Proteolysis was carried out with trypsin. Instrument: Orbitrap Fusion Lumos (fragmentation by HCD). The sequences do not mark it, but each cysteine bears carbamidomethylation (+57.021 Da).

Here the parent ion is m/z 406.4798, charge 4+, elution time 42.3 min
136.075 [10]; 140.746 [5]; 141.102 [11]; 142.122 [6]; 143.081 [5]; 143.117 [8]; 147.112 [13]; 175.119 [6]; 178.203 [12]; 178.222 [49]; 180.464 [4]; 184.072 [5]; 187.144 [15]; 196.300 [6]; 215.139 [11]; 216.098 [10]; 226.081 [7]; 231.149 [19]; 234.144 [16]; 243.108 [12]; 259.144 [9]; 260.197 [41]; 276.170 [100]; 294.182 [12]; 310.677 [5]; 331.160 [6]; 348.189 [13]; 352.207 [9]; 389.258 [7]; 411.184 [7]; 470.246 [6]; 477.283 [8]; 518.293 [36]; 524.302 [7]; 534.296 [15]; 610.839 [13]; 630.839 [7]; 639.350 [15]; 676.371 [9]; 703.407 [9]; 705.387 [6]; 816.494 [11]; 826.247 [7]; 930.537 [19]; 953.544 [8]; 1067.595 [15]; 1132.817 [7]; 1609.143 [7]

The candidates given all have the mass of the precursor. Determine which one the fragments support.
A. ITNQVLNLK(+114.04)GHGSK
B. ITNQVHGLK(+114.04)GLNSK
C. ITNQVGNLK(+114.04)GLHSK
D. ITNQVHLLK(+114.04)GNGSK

Best fit: B
Matched b and y ions by option: 5 for A, 8 for B, 5 for C and 6 for D.

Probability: 99%
Peak annotations: 147.112 y1 | 234.144 y2 | 348.189 y3 | 518.293 y5 | 930.537 y8 | 1067.595 y9 | 534.296 y9^2 | 215.139 b2 | 331.160 y3-NH3 | 639.350 y11-NH3^2 | 187.144 a2